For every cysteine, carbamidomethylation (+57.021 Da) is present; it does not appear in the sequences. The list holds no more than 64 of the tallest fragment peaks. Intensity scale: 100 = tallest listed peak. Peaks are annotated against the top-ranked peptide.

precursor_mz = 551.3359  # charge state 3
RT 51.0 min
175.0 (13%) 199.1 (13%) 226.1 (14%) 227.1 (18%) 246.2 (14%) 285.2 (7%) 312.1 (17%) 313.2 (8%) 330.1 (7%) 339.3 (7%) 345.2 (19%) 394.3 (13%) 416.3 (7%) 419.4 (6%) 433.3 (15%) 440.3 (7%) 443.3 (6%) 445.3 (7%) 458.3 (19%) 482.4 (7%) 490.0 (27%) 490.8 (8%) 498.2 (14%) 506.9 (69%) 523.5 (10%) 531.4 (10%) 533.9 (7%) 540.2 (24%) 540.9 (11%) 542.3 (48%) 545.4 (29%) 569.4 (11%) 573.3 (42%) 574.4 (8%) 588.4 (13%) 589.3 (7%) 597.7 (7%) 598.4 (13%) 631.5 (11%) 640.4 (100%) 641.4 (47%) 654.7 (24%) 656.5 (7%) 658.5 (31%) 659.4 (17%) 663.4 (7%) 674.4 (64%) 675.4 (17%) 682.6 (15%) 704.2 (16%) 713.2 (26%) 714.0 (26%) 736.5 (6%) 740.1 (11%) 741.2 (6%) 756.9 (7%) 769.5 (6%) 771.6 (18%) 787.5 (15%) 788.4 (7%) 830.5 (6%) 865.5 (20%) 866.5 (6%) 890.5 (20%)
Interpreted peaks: y2 246.2, y3 345.2, y4 458.3, y5 573.3, y6 674.4, y7 787.5, y7 2+ 394.3, y9 2+ 506.9, y10 2+ 542.3, b5 569.4, b5 2+ 285.2, b6 640.4, b8 865.5, b8 2+ 433.3, b9 2+ 490.0, b10 2+ 540.2, b13 2+ 704.2, y6-H2O 656.5, y7-H2O 769.5, b10-H2O 2+ 531.4, precursor-H2O 3+ 545.4, y5 isotope 574.4, b6 isotope 641.4, y6 isotope 675.4, y7 isotope 788.4, b8 isotope 866.5
Proposed peptide: RIVVTAPQLTDIVAR
Assignment confidence: confident
Precursor error: +4.7 ppm
Explained intensity: 59%
Bonds covered: 8 of 14
Measured neutral mass: 1650.986 Da

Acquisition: Sample origin: Cutibacterium granulosum DSM 20700. The protease here was trypsin. Data were collected with CID fragmentation on Orbitrap Fusion Lumos. Expect fragment mass errors of up to 0.5 m/z.